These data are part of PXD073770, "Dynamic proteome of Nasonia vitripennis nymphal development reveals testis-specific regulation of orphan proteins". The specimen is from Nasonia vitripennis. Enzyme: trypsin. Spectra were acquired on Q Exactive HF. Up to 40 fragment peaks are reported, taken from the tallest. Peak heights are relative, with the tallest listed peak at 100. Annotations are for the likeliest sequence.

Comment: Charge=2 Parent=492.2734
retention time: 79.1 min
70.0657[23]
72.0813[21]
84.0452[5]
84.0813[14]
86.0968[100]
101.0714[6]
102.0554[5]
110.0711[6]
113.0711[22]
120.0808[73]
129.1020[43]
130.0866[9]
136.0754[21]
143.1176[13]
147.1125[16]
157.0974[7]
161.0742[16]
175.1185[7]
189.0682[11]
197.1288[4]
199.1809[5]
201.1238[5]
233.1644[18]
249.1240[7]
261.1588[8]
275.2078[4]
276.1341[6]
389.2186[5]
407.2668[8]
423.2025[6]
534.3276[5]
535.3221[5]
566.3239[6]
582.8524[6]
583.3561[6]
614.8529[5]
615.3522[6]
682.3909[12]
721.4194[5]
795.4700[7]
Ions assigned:
* 84.0452 = immonium Q-NH3
* 84.0813 = immonium K-NH3
* 86.0968 = immonium L/I
* 101.0714 = immonium Q
* 120.0808 = immonium F
* 129.1020 = y1-H2O+
* 130.0866 = y1-NH3+
* 147.1125 = y1+
* 161.0742 = a2+
* 189.0682 = b2+
* 233.1644 = int(IF-CO)
* 261.1588 = int(IF)
* 276.1341 = int(FQ)
* 389.2186 = int(IFQ)
* 407.2668 = y3+
* 423.2025 = int(FQF)
* 535.3221 = y4+
* 682.3909 = y5+
* 795.4700 = y6+
Best match: GMIFQFIK
Certainty: very strong, 99%
Modified residues: none
Monoisotopic mass: 982.5310 Da
Matched intensity: 66%
Bonds covered: 5 of 7
Precursor neutral mass: 982.532 Da